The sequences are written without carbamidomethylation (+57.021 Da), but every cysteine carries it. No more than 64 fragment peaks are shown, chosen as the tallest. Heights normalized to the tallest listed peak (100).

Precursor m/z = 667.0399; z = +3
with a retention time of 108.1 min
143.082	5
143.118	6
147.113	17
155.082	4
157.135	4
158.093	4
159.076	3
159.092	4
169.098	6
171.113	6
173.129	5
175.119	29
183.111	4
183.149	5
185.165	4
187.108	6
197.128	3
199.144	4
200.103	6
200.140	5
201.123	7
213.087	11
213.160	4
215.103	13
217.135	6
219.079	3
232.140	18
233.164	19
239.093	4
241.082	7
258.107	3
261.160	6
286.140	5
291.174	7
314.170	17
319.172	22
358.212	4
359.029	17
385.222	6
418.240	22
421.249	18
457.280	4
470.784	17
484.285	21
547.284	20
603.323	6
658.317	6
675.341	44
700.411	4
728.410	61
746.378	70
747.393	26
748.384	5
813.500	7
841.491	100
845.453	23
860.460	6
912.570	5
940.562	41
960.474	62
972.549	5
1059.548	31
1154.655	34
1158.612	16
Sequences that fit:
1. RLDVPFLVVDVAQEVSGR	confident
Modifications: none; Elemental formula: C89H147N25O27; Monoisotopic mass: 1998.0898 Da; Precursor mass error: +4.0 ppm; Source protein: ATP-grasp domain-containing protein (MXAN_5936, Q1CZV0); Protein positions: 229-246; Organism: Myxococcus xanthus; Neutral mass: 1998.098 Da
Interpreted peaks: 143.118 -> internal VA-CO | 158.093 -> y1-NH3 | 169.098 -> internal VS-H2O | 171.113 -> internal VA | 175.119 -> y1 | 185.165 -> internal LV-CO | 187.108 -> internal VS | 197.128 -> internal VP | 199.144 -> internal VV | 200.103 -> internal AQ | 213.160 -> internal LV | 215.103 -> internal DV | 232.140 -> y2 | 233.164 -> internal FL-CO | 258.107 -> internal QE | 261.160 -> internal FL | 286.140 -> internal DVA | 291.174 -> b5++ | 314.170 -> internal VVD | 319.172 -> y3 | 358.212 -> internal PFL | 385.222 -> b3 | 418.240 -> y4 | 421.249 -> b7++ | 457.280 -> internal VPFL | 470.784 -> b8++ | 484.285 -> b4 | 547.284 -> y5 | 658.317 -> y6-NH3 | 675.341 -> y6 | 700.411 -> a6 | 728.410 -> b6 | 746.378 -> y7 | 813.500 -> a7 | 841.491 -> b7 | 845.453 -> y8 | 912.570 -> a8 | 940.562 -> b8 | 960.474 -> y9 | 1059.548 -> y10 | 1154.655 -> b10 | 1158.612 -> y11

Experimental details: The sample under study is from Myxococcus xanthus DK 1622. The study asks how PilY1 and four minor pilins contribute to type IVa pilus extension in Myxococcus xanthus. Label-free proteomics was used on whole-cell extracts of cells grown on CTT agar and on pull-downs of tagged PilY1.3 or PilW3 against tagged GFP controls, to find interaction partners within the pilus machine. Proteins were cut into peptides with trypsin. The peptides were measured on Q Exactive.